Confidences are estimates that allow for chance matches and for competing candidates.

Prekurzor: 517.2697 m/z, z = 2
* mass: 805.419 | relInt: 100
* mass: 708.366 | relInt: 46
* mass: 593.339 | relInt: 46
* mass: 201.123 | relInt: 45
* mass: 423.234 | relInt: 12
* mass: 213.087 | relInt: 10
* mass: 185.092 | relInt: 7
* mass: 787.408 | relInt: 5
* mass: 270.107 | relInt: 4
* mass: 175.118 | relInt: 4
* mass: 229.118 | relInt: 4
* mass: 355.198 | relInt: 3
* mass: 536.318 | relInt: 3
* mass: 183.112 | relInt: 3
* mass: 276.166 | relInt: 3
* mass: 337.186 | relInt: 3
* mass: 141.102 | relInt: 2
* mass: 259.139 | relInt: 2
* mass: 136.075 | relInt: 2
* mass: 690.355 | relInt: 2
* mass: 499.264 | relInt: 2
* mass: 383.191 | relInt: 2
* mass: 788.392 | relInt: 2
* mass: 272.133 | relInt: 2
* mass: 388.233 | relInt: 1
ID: DLPDGLFTR, probability 99%
Mods: none; Elemental formula: C46H72N12O15; Precursor error: +0.8 ppm; Neutral mass: 1032.525 Da; Order not shown by the fragments: D1-L2
Assignments: y1 = 175.118, internal PD-CO = 185.092, a2 = 201.123, internal PD = 213.087, b2 = 229.118, y2-NH3 = 259.139, internal PDG = 270.107, y2 = 276.166, internal LPDG = 383.191, y3 = 423.234, y4 = 536.318, y5 = 593.339, y6-H2O = 690.355, y6 = 708.366, y7-H2O = 787.408, y7-NH3 = 788.392, y7 = 805.419

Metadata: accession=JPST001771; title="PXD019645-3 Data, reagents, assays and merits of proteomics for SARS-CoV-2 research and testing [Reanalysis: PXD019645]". Enzyme used for proteolysis: trypsin. Acquisition instrument: Orbitrap Fusion Lumos.